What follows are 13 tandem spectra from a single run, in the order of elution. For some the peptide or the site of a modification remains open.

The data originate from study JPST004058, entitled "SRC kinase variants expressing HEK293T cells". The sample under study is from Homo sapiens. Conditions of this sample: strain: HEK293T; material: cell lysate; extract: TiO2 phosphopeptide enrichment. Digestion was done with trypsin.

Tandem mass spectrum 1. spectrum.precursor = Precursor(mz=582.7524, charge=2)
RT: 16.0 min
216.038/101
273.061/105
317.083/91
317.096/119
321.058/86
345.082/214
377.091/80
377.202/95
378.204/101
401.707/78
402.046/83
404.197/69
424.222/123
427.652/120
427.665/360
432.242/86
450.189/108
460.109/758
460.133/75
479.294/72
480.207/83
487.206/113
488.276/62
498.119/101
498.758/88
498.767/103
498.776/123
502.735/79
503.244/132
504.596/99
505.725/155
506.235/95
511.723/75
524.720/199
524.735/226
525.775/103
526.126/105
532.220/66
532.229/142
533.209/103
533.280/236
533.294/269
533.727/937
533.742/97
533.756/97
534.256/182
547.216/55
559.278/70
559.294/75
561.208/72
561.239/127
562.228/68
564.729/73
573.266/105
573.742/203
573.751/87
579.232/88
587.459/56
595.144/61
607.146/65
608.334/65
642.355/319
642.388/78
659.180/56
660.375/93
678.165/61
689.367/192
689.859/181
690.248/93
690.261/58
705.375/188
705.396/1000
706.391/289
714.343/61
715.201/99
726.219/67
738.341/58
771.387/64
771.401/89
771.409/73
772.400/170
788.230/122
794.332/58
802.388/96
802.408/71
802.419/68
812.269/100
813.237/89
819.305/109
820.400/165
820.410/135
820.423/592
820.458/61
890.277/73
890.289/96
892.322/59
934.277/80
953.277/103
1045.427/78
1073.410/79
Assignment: TY(ph)DPEGFKK
Posterior probability: 99%
Elemental formula: C50H74N11O19P; Calculated monoisotopic mass: 1163.4900 Da; Precursor error: +0.2 ppm
Peaks accounted for: 479.294 is y4+, 608.334 is y5+, 705.396 is y6+, 820.423 is y7+, 532.229 is y8++, 345.082 is b2+, 460.109 is b3+, 890.289 is b7+, 802.408 is y7-H2O+, 401.707 is y7-H2O++, 1045.427 is y8-H2O+, 317.096 is a2+, 533.756 is p-H3PO4++, 573.751 is p-H2O++

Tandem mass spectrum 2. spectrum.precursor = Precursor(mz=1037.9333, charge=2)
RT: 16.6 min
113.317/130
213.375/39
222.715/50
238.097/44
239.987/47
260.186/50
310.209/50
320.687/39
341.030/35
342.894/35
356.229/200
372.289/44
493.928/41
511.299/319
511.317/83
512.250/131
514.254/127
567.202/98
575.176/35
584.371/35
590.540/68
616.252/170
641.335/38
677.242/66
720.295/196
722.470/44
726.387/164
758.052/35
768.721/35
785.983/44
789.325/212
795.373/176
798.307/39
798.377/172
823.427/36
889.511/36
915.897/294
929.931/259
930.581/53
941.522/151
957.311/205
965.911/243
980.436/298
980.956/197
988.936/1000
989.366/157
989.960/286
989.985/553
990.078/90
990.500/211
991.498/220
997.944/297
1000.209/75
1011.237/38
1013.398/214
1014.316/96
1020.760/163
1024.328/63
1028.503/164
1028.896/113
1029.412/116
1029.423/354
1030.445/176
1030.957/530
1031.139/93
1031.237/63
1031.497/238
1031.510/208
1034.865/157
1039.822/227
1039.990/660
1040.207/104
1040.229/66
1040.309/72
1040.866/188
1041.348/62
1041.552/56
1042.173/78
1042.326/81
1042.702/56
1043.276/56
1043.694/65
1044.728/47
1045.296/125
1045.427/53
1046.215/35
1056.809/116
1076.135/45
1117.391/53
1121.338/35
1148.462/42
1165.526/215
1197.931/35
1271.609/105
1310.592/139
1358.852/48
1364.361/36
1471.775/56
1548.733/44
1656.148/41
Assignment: S(ph)QVNGEAGSYEM(ox)TNQHVK
Posterior probability: 60%
Competing matches: something unlisted - 40%
Peaks accounted for: 511.299 is y4+, 726.387 is y6+, 1165.526 is y9+, 677.242 is b6-H2O+, 915.897 is b17-H3PO4++, 988.936 is p-H3PO4++, 1029.412 is p-NH3++

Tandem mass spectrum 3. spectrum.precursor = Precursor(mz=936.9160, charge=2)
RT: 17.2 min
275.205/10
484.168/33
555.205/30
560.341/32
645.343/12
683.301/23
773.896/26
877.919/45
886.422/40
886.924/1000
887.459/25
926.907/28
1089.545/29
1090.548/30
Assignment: HS(ph)C(cam)STKTQSSLDADKK
Posterior probability: 15%
Competing matches: HSC(cam)S(ph)TKTQSSLDADKK - 15%; HSC(cam)STKTQS(ph)SLDADKK - 10%; HSC(cam)STKTQSS(ph)LDADKK - 10%; something unlisted - 50%
Peaks accounted for under the best match: 275.205 is y2+, 555.205 is b5-H3PO4+, 683.301 is b6-H3PO4+

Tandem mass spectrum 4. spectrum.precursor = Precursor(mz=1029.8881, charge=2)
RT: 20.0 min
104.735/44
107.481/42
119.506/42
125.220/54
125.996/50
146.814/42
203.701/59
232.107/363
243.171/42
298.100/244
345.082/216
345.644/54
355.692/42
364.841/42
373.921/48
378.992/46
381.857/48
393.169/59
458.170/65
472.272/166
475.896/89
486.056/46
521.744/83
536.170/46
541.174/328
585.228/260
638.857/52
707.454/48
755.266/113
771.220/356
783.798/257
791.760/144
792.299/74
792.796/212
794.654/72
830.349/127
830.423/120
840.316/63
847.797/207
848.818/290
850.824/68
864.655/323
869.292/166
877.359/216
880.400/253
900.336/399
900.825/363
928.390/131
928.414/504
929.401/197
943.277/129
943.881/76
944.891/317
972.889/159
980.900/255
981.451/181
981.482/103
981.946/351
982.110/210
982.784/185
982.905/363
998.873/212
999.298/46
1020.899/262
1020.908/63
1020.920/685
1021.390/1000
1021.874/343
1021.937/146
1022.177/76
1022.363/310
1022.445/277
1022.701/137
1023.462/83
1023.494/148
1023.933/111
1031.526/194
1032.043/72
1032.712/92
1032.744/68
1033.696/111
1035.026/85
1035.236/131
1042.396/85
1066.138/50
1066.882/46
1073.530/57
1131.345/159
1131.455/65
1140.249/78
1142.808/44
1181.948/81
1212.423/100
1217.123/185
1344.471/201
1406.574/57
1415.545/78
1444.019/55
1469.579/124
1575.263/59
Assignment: C(cam)VTDPAY(ph)EDVNNC(cam)HER
Posterior probability: 90%
Elemental formula: C79H120N25O34PS2; Calculated monoisotopic mass: 2057.7609 Da; Precursor error: +0.4 ppm; Protein match: Pre-mRNA-splicing factor SYF1 (XAB2, Q9HCS7); Residues: 86-101; Organism: Homo sapiens
Peaks accounted for: 928.414 is y7+, 792.299 is y12++, 900.336 is y14++, 1344.471 is b11+, 783.798 is y12-NH3++, 458.170 is b4-H2O+, 869.292 is b7-H2O+, 1212.423 is b10-H2O+, 232.107 is a2+, 980.900 is p-H3PO4++, 1020.899 is p-H2O++, 1021.390 is p-NH3++, 755.266 is int PAY(ph)EDV

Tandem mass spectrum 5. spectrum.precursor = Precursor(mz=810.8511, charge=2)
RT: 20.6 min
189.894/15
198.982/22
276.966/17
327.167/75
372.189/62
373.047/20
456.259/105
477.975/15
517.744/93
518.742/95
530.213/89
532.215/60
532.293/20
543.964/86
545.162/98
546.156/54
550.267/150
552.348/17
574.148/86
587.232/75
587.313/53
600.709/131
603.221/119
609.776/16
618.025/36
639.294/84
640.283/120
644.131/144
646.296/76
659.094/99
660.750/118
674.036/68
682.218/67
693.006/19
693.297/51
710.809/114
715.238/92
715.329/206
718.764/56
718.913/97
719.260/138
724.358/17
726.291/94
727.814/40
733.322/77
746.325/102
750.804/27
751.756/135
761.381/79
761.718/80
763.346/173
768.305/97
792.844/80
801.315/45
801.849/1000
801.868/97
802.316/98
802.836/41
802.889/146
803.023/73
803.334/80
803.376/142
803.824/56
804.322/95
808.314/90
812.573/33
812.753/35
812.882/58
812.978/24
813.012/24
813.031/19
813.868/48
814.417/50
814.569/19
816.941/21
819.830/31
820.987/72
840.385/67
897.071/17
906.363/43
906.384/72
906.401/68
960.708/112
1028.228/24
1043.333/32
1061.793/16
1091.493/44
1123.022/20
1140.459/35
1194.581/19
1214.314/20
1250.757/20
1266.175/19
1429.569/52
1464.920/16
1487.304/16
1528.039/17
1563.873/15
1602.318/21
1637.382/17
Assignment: EVDGEGKPYY(ph)EVR
Posterior probability: 55%
Competing matches: EVDGEGKPY(ph)YEVR - 35%
Protein match: Dipeptidyl peptidase 3 (DPP3, Q9NY33); Residues: 203-215; Organism: Homo sapiens
Peaks accounted for under the best match: 906.384 is y6+, 517.744 is y7++, 1091.493 is y8+, 639.294 is y10++, 746.325 is y12++, 530.213 is b5+, 587.232 is b6+, 715.329 is b7+, 1429.569 is b12-NH3+, 801.849 is p-H2O++, 372.189 is int GEGK

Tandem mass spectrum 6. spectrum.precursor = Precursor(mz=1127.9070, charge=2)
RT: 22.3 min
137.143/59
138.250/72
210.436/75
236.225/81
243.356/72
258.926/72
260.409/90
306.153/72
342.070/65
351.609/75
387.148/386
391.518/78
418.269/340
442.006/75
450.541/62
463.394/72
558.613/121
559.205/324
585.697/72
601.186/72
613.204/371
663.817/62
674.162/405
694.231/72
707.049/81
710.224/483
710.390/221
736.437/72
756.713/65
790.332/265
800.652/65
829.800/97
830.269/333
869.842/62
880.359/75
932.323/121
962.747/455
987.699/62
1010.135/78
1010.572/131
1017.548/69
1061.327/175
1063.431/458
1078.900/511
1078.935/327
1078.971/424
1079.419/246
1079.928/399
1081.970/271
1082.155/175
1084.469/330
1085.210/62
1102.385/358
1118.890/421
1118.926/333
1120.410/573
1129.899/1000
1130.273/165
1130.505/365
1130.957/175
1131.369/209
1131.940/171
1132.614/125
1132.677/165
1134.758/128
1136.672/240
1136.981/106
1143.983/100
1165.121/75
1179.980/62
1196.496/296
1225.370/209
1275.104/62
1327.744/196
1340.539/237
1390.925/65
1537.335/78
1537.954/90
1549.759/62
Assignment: AGEEDEGEEDSDSDY(ph)EISAK
Posterior probability: 30%
Competing matches: AGEEDEGEEDSDSDYEIS(ph)AK - 15%; AGEEDEGEEDSDS(ph)DYEISAK - 5%; something unlisted - 50%
Peaks accounted for under the best match: 418.269 is y4+, 790.332 is y6+, 387.148 is b4+, 613.204 is b6-H2O+, 1078.900 is p-H3PO4++, 1118.890 is p-H2O++

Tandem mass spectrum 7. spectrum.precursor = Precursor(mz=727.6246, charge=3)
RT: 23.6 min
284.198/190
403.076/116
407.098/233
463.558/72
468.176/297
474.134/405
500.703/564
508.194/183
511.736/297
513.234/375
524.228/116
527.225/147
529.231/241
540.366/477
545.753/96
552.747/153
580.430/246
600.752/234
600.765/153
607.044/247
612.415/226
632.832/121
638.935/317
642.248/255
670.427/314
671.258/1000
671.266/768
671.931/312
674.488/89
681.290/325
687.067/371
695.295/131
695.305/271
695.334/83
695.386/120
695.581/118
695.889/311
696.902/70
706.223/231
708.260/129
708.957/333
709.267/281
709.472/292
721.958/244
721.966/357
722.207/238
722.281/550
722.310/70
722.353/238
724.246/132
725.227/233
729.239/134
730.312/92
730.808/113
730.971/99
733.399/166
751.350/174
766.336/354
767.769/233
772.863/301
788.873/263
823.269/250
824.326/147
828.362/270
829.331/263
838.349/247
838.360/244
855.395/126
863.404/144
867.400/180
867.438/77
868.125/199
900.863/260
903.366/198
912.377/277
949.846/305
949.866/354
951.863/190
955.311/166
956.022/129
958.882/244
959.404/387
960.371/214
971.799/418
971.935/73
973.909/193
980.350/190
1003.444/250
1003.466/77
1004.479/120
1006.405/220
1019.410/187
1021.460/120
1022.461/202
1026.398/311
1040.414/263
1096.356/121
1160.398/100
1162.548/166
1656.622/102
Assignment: TYYES(ph)VRT(ph)PGTYPEDSR
Posterior probability: 60%
Competing matches: TY(ph)Y(ph)ESVRTPGTYPEDSR - 10%; TYY(ph)ES(ph)VRTPGTYPEDSR - 10%; TYY(ph)ESVRT(ph)PGTYPEDSR - 10%
Protein match: Msx2-interacting protein (SPEN, Q96T58); Residues: 631-647; Organism: Homo sapiens
Peaks accounted for under the best match: 766.336 is y6+, 867.400 is y7+, 1021.460 is y9+, 958.882 is y15++, 1040.414 is y16++, 1160.398 is b8+, 708.260 is b11++, 960.371 is b15++, 1003.444 is y9-H2O+, 552.747 is y10-H3PO4++, 671.266 is y11-NH3++, 828.362 is y14-H3PO4++, 949.866 is y15-H2O++, 706.223 is b5-H2O+, 829.331 is b13-H2O++, 951.863 is b15-NH3++, 721.958 is p-NH3+++

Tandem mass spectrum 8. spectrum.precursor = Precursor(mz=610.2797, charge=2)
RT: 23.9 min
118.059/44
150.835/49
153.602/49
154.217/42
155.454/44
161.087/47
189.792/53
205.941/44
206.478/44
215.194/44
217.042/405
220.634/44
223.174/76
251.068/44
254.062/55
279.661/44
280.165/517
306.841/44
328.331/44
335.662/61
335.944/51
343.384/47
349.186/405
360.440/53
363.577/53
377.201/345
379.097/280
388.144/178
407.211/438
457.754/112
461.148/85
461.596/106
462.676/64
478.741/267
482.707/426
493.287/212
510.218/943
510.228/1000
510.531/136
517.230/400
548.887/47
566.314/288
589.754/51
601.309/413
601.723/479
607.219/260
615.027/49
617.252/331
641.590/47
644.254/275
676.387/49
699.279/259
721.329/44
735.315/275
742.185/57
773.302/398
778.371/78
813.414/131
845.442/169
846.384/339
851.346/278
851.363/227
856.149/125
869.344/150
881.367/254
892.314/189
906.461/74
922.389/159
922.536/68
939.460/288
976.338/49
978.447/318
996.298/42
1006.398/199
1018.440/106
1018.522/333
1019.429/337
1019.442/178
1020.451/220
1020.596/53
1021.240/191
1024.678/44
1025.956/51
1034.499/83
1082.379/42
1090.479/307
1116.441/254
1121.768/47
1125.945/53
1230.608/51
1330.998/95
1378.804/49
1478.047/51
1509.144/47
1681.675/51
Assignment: LSPAAYY(ph)AQR
Posterior probability: 85%
Competing matches: LSPAAY(ph)YAQR - 5%
Elemental formula: C52H79N14O18P; Calculated monoisotopic mass: 1218.5434 Da; Precursor error: +1.2 ppm; Protein match: Activating molecule in BECN1-regulated autophagy protein 1 (AMBRA1, Q9C0C7); Residues: 721-730; Organism: Homo sapiens
Peaks accounted for under the best match: 617.252 is y4+, 851.346 is y6+, 922.389 is y7+, 1019.429 is y8+, 510.218 is y8++, 280.165 is b3-H2O+

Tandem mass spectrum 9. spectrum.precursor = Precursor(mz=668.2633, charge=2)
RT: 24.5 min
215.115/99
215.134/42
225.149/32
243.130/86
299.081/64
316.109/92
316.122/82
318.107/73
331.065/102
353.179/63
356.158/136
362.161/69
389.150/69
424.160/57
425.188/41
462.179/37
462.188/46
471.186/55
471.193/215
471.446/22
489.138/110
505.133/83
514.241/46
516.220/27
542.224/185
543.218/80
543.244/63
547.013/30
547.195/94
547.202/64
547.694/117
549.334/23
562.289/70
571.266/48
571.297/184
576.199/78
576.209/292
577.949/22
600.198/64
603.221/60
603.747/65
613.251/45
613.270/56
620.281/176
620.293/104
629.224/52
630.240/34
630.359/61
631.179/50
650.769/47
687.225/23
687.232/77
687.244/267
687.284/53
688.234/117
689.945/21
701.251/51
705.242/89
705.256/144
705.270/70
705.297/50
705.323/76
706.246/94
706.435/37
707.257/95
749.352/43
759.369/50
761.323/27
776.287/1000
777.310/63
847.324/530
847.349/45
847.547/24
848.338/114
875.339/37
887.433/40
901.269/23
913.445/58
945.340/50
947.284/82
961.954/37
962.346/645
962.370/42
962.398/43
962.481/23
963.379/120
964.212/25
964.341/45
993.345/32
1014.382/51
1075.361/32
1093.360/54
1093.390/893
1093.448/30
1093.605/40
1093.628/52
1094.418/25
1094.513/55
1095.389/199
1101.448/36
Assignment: EIMDAAEDY(ph)AK
Posterior probability: 99%
Elemental formula: C53H83N12O24PS; Calculated monoisotopic mass: 1334.5101 Da; Precursor error: +1.4 ppm; Protein match: Aspartate--tRNA ligase, cytoplasmic (DARS1, P14868); Residues: 16-26; Organism: Homo sapiens
Peaks accounted for: 576.209 is y4+, 705.256 is y5+, 776.287 is y6+, 847.324 is y7+, 424.160 is y7++, 962.346 is y8+, 1093.390 is y9+, 547.202 is y9++, 603.747 is y10++, 243.130 is b2+, 875.339 is b8+, 687.244 is y5-H2O+, 688.234 is y5-NH3+, 945.340 is y8-NH3+, 1075.361 is y9-H2O+, 356.158 is b3-H2O+, 471.193 is b4-H2O+, 542.224 is b5-H2O+, 613.270 is b6-H2O+, 847.349 is a8+, 389.150 is int MDAA

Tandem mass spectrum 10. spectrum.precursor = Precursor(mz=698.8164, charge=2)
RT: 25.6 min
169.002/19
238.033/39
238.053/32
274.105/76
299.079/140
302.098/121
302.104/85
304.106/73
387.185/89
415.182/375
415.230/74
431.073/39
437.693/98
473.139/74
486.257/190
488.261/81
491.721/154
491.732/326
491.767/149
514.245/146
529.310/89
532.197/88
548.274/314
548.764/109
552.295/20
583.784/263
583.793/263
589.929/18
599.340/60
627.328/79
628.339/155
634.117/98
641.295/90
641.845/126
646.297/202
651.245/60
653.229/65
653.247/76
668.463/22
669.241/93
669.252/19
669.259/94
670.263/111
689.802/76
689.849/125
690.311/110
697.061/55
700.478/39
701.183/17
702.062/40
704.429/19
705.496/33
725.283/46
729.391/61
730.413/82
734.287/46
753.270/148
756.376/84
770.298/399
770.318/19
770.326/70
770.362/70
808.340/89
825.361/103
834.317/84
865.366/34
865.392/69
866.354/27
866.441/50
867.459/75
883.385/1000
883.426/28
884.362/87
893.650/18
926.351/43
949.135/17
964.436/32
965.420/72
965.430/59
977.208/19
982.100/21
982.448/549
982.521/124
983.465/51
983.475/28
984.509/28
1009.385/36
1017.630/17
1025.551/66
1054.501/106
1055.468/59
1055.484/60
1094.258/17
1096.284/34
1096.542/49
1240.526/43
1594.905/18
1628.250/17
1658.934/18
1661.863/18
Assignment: DDALVITHY(ph)NR
Posterior probability: 99%
Elemental formula: C57H90N17O22P; Calculated monoisotopic mass: 1395.6184 Da; Precursor error: -0.1 ppm; Protein match: Zinc finger protein ZPR1 (ZPR1, O75312); Residues: 214-224; Organism: Homo sapiens
Peaks accounted for: 532.197 is y3+, 669.252 is y4+, 770.298 is y5+, 883.385 is y6+, 982.448 is y7+, 491.732 is y7++, 548.274 is y8++, 583.793 is y9++, 641.295 is y10++, 302.098 is b3+, 415.182 is b4+, 514.245 is b5+, 627.328 is b6+, 651.245 is y4-H2O+, 753.270 is y5-NH3+, 865.366 is y6-H2O+, 866.354 is y6-NH3+, 964.436 is y7-H2O+, 965.420 is y7-NH3+, 274.105 is a3+, 387.185 is a4+, 486.257 is a5+, 599.340 is a6+, 689.802 is p-H2O++, 690.311 is p-NH3++

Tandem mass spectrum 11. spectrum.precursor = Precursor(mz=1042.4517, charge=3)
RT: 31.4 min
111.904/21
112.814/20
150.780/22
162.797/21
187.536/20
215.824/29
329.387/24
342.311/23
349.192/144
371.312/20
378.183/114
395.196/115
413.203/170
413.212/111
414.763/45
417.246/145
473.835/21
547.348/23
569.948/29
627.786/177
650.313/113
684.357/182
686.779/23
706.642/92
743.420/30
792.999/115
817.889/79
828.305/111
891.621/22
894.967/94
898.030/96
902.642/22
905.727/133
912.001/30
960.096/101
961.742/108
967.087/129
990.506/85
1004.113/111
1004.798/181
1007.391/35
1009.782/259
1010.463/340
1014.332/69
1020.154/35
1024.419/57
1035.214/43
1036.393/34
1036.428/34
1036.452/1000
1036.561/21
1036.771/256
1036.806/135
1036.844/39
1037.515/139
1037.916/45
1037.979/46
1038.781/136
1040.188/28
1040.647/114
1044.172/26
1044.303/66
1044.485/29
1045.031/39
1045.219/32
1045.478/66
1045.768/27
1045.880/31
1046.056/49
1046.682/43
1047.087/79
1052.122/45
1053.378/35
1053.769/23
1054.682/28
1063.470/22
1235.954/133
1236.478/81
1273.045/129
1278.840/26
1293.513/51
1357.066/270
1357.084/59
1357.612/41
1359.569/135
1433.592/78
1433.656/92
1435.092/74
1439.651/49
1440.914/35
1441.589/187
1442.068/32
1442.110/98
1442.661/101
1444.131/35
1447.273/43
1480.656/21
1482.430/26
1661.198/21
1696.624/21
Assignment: EPSVPASC(cam)AVSATYERS(ph)PS(ph)PAHLPDDPK
Posterior probability: 15%
Competing matches: EPSVPASC(cam)AVSATY(ph)ERS(ph)PSPAHLPDDPK - 10%; EPSVPASC(cam)AVSATY(ph)ERSPS(ph)PAHLPDDPK - 10%; something unlisted - 65%
Peaks accounted for under the best match: 684.357 is y6+, 1357.066 is y24++, 967.087 is y26+++, 413.203 is b4+, 1441.589 is b26++, 1357.612 is y25-H3PO4++, 395.196 is b4-H2O+, 650.313 is b7-H2O+, 1009.782 is p-H3PO4+++, 1036.452 is p-H2O+++, 1036.771 is p-NH3+++

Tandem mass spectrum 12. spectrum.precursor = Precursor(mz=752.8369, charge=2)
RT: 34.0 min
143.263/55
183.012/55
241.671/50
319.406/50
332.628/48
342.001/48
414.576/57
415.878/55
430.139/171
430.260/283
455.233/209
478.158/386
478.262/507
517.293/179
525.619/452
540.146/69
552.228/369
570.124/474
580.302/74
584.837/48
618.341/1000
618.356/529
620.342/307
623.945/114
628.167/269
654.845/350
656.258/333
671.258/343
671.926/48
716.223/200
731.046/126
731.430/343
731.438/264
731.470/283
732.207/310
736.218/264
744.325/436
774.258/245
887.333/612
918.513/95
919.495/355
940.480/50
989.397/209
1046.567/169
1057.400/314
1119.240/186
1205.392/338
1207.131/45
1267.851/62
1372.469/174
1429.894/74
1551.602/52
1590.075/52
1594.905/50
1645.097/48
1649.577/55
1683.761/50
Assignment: S(ph)EYQWITSPSVK
Posterior probability: 60%
Competing matches: SEY(ph)QWITSPSVK - 30%
Protein match: Centrosomal protein of 78 kDa (CEP78, Q5JTW2); Residues: 318-329; Organism: Homo sapiens
Peaks accounted for under the best match: 430.260 is y4+, 517.293 is y5+, 618.341 is y6+, 731.430 is y7+, 774.258 is b5+, 887.333 is b6+, 1057.400 is b8-H2O+, 744.325 is p-NH3++

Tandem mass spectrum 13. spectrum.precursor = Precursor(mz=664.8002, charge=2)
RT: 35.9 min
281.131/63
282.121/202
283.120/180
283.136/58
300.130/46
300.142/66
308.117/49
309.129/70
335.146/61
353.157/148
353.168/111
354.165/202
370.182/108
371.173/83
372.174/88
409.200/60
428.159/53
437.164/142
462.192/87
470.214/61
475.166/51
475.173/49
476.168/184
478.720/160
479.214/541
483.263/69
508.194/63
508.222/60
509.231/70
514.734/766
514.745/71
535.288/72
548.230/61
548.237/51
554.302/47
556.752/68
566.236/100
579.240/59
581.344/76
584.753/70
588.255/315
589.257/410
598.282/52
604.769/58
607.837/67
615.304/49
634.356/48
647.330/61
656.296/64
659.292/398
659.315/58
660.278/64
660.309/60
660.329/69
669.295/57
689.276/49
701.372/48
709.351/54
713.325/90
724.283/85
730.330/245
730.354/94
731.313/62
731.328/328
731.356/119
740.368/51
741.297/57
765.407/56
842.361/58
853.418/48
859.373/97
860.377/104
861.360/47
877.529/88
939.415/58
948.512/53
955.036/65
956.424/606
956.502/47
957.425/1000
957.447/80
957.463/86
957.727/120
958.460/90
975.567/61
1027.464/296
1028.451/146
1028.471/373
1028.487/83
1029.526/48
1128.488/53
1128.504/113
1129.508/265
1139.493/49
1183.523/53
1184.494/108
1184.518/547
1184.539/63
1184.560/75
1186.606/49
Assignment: SSEASPTAQRS(ph)K
Posterior probability: 60%
Competing matches: SSEAS(ph)PTAQRSK - 15%; S(ph)SEASPTAQRSK - 15%; something unlisted - 10%
Protein match: BRCA1-associated protein (BRAP, Q7Z569); Residues: 93-104; Organism: Homo sapiens
Peaks accounted for under the best match: 470.214 is y3+, 598.282 is y4+, 669.295 is y5+, 462.192 is b5+, 660.278 is b7+, 731.328 is b8+, 859.373 is b9+, 842.361 is b9-NH3+, 860.377 is b9+ isotope